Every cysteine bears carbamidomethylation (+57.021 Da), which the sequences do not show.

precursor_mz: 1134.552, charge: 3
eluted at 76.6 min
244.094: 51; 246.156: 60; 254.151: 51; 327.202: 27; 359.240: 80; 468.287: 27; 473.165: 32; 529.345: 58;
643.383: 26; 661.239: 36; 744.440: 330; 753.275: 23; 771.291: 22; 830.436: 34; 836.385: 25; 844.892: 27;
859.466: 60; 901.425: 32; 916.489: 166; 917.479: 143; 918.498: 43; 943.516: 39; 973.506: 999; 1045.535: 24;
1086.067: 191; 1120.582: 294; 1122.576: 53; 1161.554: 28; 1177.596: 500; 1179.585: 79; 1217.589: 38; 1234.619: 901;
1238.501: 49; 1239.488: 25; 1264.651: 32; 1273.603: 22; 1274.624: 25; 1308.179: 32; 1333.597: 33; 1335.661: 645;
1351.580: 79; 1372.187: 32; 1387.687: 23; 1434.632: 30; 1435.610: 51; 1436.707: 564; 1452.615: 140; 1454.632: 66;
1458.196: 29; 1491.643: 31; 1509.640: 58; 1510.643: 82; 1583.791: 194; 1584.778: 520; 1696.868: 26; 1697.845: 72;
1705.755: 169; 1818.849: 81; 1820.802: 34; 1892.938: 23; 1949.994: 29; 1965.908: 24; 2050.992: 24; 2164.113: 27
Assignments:
244.094: internal QD
246.156: y2
254.151: internal GPV
359.240: y3
529.345: y5
643.383: y6
661.239: b7
744.440: y7
771.291: b9-H2O
844.892: b18-NH3++
859.466: y8
901.425: b19-NH3++
916.489: y9
973.506: y10
1120.582: y11
1177.596: y12
1217.589: y13-NH3
1234.619: y13
1238.501: b13
1333.597: b14-H2O
1335.661: y14
1351.580: b14
1434.632: b15-H2O
1435.610: b15-NH3
1436.707: y15
1452.615: b15
1491.643: b16-H2O
1509.640: b16
1510.643: b16 isotope
1583.791: y16
1696.868: y17
1705.755: b18
1818.849: b19
1949.994: y20
1965.908: b20
2164.113: y22
Candidate peptides:
#1 STQDGGN[Deamidated]GASPHQLTGPVIFTTGGFGGDTNGLLAR | very likely
Formula: C145H225N43O52
Monoisotopic mass: 3400.6284 Da
Explained intensity: 78%
Observed mass: 3400.634 Da

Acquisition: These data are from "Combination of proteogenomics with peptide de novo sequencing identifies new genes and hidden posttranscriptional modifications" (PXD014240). This sample is of Sordaria macrospora origin. Recorded for this sample: strain: R19027 (wild type); genotype: wild type; genome: PRJNA391581; material: mycelium; time: 7 days; medium: BMM liquid medium; method: trypsin digestion, pH 8. Enzymatic digestion was performed using trypsin.